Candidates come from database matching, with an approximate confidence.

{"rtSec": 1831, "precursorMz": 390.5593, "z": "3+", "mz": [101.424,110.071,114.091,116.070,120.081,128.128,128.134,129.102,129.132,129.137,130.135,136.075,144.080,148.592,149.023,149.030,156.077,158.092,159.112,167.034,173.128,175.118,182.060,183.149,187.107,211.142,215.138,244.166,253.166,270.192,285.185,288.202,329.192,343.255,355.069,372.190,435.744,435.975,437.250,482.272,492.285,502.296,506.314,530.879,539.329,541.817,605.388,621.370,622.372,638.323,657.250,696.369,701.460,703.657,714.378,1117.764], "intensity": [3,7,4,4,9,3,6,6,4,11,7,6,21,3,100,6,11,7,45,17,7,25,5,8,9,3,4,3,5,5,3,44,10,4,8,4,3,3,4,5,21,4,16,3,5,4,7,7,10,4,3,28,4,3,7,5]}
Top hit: SVLRPDVDLR (confidence 99%)
Mods: none
Mass error: -0.3 ppm
Share of listed intensity explained: 36%
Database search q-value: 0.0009
From protein: Phenolphthiocerol/phthiocerol polyketide synthase subunit E (ppsE, P9WQE1)
Protein positions: 1299-1308
Observed mass: 1168.656 Da
Order not fixed by the main ion series: P5-D6, V7-D8
Marked peaks:
m/z 158.092: y1-NH3
m/z 159.112: a2
m/z 175.118: y1
m/z 187.107: b2
m/z 270.192: y2-H2O
m/z 288.202: y2
m/z 435.744: y7(2+)
m/z 482.272: internal LRPD
m/z 492.285: y8(2+)
m/z 502.296: y4
m/z 541.817: y9(2+)
m/z 696.369: y6-H2O
m/z 714.378: y6

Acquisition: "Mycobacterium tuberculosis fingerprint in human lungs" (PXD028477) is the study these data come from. The study's record names Homo sapiens and Mycobacterium tuberculosis H37Rv. Recorded for this sample: material: exhaled breath condensate; extract: total protein, trypsin digest. Digestion of the proteins employed trypsin. Source instrument: Q Exactive HF-X.